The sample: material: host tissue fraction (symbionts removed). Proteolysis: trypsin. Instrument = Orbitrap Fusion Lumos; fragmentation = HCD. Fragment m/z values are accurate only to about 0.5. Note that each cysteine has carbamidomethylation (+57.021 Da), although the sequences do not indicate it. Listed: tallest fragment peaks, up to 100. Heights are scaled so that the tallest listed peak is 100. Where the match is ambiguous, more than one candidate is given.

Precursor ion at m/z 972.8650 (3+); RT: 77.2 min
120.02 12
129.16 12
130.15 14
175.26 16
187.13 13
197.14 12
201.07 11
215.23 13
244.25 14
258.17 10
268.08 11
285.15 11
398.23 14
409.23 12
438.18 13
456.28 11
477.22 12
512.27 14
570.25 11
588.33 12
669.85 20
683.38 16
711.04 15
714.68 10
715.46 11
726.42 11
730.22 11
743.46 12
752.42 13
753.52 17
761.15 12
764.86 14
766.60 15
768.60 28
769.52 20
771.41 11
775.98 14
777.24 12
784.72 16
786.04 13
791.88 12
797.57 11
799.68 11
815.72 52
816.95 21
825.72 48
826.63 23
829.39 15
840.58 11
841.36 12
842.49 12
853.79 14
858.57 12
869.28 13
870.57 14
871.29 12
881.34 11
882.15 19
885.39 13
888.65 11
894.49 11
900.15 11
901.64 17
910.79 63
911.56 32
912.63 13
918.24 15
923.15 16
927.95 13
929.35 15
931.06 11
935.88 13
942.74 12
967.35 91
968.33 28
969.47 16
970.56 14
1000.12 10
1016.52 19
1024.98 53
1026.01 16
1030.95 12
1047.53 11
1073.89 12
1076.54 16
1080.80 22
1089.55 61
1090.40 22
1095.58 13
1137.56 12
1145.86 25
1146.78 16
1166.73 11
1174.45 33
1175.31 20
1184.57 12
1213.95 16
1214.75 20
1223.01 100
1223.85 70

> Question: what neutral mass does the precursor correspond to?
It comes to 2915.573 Da, via (m/z − 1.00728) × 3.

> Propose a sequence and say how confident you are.
- LTSGNPGLEDLGINPTPLEAEAIAVLRR: 99%

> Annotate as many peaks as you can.
y1 175.26, y14^2 768.60, y15^2 825.72, y16^2 882.15, y17^2 910.79, y19^2 1024.98, y20^2 1089.55, y21^2 1145.86, y22^2 1174.45, y23^2 1223.01, y23^3 815.72, b2 215.23, b6 570.25, b22^2 1095.58, b2-H2O 197.14, a2 187.13

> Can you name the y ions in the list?
y1, y14, y15, y16, y17, y19, y20, y21, y22 and y23.

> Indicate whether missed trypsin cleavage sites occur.
After R27; 1 in total.